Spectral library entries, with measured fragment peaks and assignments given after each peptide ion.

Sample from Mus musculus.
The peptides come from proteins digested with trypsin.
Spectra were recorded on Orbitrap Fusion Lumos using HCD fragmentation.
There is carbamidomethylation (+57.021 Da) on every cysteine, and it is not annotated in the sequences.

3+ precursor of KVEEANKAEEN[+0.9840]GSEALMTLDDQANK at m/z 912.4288
[129.102,61] [y1-H2O]
[173.487,22]
[173.509,8]
[178.053,10]
[210.025,34]
[228.170,9] [b2]
[261.155,17] [y2]
[272.171,100]
[332.193,11] [y3]
[357.212,9] [b3]
[404.122,8]
[443.227,7] [y4-NH3]
[460.252,10] [y4]
[486.260,7] [b4]
[557.292,11] [b5]
[565.284,6]
[575.279,19] [y5]
[602.138,7]
[603.128,11]
[604.124,7]
[622.293,17] [b11++]
[622.795,20] [b11++ iso1]
[641.163,8]
[642.165,11]
[643.158,12]
[671.339,8] [b6]
[690.308,30] [y6]
[694.319,11] [b13++]
[750.340,11] [b14-NH3++]
[758.845,13] [b14++]
[780.363,8]
[780.868,11]
[785.353,15] [b15-H2O++]
[794.362,29] [b15++]
[799.432,11] [b7]
[803.392,27] [y7]
[837.410,9]
[842.389,9] [b16-NH3++]
[850.905,23] [b16++]
[851.404,33] [b16++ iso1]
[870.469,7] [b8]
[877.409,6]
[901.400,8]
[904.437,69] [y8]
[906.758,11] [precursor-NH3+++]
[916.410,6] [b17++]
[916.930,12]
[958.445,9] [b18-NH3++]
[999.517,9] [b9]
[1035.479,55] [y9]
[1093.583,9]
[1094.576,16]
[1095.561,7]
[1119.513,8]
[1120.486,8]
[1121.497,9]
[1128.552,10] [b10]
[1148.571,26] [y10]
[1219.594,12] [y11]
[1220.590,13] [y11 iso1]
[1246.049,7] [y23-NH3++]
[1255.063,7]
[1305.088,8]
[1493.686,7]
Estimated confidence: 0.98